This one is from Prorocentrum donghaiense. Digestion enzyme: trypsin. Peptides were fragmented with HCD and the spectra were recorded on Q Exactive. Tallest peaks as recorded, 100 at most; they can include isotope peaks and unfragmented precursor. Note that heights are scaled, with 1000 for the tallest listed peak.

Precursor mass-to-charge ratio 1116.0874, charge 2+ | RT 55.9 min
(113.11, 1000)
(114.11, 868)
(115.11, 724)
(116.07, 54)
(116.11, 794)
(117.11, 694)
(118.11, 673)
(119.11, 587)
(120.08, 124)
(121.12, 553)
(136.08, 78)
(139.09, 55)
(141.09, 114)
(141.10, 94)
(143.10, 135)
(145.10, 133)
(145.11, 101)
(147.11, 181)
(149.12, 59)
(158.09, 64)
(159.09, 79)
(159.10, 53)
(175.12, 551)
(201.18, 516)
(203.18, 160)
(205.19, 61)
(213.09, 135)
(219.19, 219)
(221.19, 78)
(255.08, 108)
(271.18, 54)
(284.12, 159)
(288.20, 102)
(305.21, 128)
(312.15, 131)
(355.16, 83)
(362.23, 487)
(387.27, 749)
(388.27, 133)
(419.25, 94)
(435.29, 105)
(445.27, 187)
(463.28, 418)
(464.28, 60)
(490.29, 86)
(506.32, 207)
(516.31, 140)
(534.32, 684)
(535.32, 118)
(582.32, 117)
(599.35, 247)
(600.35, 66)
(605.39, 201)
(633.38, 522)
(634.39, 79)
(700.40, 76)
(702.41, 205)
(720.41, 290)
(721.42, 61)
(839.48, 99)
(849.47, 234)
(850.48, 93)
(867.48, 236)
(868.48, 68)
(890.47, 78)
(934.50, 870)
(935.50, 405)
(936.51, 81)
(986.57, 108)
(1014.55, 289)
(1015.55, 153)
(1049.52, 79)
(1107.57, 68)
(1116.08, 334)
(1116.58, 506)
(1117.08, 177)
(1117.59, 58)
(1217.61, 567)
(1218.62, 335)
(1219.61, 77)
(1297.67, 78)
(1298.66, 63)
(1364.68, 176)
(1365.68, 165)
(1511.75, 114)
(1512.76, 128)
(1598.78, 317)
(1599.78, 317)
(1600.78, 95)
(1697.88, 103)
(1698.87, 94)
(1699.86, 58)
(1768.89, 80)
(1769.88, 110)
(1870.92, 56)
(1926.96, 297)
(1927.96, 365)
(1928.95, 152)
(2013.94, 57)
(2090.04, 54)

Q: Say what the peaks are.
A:
ion	m/z
y1	175.12
y2	288.20
y3	387.27
y5	599.35
y6	700.40
y8	934.50
y9	1049.52
y11	1217.61
y12	1364.68
y13	1511.75
y14	1598.78
y16	1768.89
b1	362.23
b2	463.28
b3	534.32
b4	633.38
b5	720.41
b6	867.48
b7	1014.55
b10	1297.67
y1-NH3	158.09
y2-NH3	271.18
y5-NH3	582.32
b2-H2O	445.27
b3-H2O	516.31
b5-H2O	702.41
b6-H2O	849.47
a2	435.29
a3	506.32
a4	605.39
precursor-NH3 2+	1107.57
precursor 2+	1116.08
int(PD)	213.09
int(PAD)	284.12
int(PDV)	312.15
int(PADA)	355.16
imm. Y	136.08
intact tag	305.21
reporter ion	113.11
reporter ion	114.11
reporter ion	115.11
reporter ion	116.11
reporter ion	117.11
reporter ion	118.11
reporter ion	119.11
reporter ion	121.12
y3 isotope	388.27
b2 isotope	464.28
b3 isotope	535.32
y5 isotope	600.35
b4 isotope	634.39
b5 isotope	721.42
b6-H2O isotope	850.48
b6 isotope	868.48
y8 isotope	935.50
y8 2nd isotope	936.51
b7 isotope	1015.55
precursor 2+ isotope	1116.58
precursor 2+ 2nd isotope	1117.08
precursor 2+ 3rd isotope	1117.59
y11 isotope	1218.62
y11 2nd isotope	1219.61
b10 isotope	1298.66
y12 isotope	1365.68
y13 isotope	1512.76
y14 isotope	1599.78
y14 2nd isotope	1600.78
y16 isotope	1769.88

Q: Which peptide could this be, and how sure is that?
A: [iTRAQ8plex]-GTAVSFFPADAYTPDVIR
Confidence: almost certain, 99%